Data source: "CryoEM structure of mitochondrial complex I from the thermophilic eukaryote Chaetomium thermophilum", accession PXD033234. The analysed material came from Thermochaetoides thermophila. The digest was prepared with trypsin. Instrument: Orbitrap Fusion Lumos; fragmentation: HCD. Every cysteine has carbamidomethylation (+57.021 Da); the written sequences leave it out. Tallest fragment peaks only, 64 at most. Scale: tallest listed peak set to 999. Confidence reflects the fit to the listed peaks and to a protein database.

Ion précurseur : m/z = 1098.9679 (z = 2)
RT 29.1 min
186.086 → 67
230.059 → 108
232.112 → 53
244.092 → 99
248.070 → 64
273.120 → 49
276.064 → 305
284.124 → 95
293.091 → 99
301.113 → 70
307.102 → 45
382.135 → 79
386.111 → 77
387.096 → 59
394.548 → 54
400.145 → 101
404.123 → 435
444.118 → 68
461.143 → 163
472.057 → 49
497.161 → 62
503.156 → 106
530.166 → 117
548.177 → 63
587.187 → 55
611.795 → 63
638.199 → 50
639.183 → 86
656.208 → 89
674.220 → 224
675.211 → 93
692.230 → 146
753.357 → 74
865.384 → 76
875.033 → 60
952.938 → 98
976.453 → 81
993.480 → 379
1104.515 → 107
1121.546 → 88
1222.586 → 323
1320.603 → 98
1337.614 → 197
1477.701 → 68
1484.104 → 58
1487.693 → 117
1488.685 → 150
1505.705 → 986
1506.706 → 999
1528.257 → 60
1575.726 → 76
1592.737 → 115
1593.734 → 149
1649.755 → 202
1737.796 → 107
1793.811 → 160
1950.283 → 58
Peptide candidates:
- CDQGSGSPADTQKYAQCVD[Dehydrated]K | likely, 80%
Observed mass: 2195.921 Da
Identified fragments:
| m/z | ion |
|---|---|
| 186.086 | internal QG |
| 244.092 | internal DQ |
| 248.070 | a2 |
| 273.120 | internal QGS |
| 276.064 | b2 |
| 284.124 | internal PAD |
| 301.113 | internal DQG |
| 386.111 | b3-H2O |
| 387.096 | b3-NH3 |
| 404.123 | b3 |
| 444.118 | b4-NH3 |
| 461.143 | b4 |
| 530.166 | b5-H2O |
| 548.177 | b5 |
| 587.187 | b6-H2O |
| 611.795 | y10++ |
| 674.220 | b7-H2O |
| 692.230 | b7 |
| 753.357 | y13++ |
| 865.384 | y7 |
| 976.453 | y8-NH3 |
| 993.480 | y8 |
| 1104.515 | y9-NH3 |
| 1121.546 | y9 |
| 1222.586 | y10 |
| 1337.614 | y11 |
| 1487.693 | y13-H2O |
| 1488.685 | y13-NH3 |
| 1505.705 | y13 |
| 1506.706 | y13 isotope |
| 1592.737 | y14 |
| 1593.734 | y14 isotope |
| 1649.755 | y15 |
| 1793.811 | y17 |